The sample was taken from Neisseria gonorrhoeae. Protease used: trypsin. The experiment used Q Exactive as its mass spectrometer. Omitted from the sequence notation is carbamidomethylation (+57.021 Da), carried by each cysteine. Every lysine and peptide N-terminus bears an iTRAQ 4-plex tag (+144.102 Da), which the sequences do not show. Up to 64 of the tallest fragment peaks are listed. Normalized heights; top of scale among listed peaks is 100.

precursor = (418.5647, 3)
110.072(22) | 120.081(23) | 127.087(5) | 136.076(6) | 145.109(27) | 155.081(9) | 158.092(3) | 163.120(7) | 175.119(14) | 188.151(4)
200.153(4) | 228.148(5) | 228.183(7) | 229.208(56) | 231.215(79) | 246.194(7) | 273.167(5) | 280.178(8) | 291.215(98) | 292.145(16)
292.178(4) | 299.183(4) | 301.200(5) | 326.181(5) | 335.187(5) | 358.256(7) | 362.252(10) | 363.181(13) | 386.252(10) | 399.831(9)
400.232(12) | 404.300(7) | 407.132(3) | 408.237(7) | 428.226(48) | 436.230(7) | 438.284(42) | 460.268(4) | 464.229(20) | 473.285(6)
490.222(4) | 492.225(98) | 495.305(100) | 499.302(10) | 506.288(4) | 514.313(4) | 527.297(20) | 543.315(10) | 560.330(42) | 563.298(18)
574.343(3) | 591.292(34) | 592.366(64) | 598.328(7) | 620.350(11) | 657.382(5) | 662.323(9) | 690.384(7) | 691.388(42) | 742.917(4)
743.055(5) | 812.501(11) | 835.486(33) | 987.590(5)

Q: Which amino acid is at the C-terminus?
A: Lysine, K.

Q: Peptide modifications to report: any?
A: Reportable modification: yes; oxidation on M1.

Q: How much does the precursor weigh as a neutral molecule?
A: 1252.672 Da, from (m/z − 1.00728) × 3.

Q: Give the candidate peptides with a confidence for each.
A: M(+15.99)AEVAPGFK
Confidence: 0.99
Close rivals: none found

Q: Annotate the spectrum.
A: 120.081 [immonium F], 127.087 [int PG-CO], 145.109 [intact tag], 155.081 [int PG], 291.215 [y1+], 292.145 [b1+], 299.183 [b2-CH4SO+], 335.187 [a2+], 363.181 [b2+], 428.226 [b3-CH4SO+], 438.284 [y2+], 464.229 [a3+], 492.225 [b3+], 495.305 [y3+], 527.297 [b4-CH4SO+], 563.298 [a4+], 574.343 [y4-H2O+], 591.292 [b4+], 598.328 [b5-CH4SO+]

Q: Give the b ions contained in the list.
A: b1, b2, b3 and b4.